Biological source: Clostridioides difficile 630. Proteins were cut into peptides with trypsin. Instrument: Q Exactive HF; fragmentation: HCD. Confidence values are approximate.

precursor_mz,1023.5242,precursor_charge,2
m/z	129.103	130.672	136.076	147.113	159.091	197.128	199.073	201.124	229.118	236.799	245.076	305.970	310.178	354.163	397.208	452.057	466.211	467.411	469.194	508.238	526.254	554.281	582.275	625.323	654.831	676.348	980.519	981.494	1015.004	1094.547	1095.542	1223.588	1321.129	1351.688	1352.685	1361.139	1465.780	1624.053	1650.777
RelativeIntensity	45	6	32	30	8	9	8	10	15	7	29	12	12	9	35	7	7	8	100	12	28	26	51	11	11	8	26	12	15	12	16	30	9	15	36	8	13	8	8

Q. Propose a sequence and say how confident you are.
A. [Gln->pyro-Glu]-QIEDIIKENGQGLVESYK
Match confidence: 0.99

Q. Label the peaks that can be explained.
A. 129.103 is y1-H2O; 136.076 is imm Y; 147.113 is y1; 197.128 is a2; 201.124 is internal DI-CO; 229.118 is internal DI; 245.076 is internal ED; 310.178 is y2; 354.163 is b3; 397.208 is y3; 469.194 is b4; 508.238 is y4-H2O; 526.254 is y4; 554.281 is a5; 582.275 is b5; 625.323 is y5; 654.831 is b12++; 676.348 is y12++; 980.519 is y9; 1015.004 is prec-NH3++; 1094.547 is y10; 1095.542 is y10 13C; 1223.588 is y11; 1351.688 is y12

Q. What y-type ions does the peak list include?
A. y1, y2, y3, y4, y5, y9, y10, y11 and y12.

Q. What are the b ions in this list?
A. b3, b4, b5 and b12.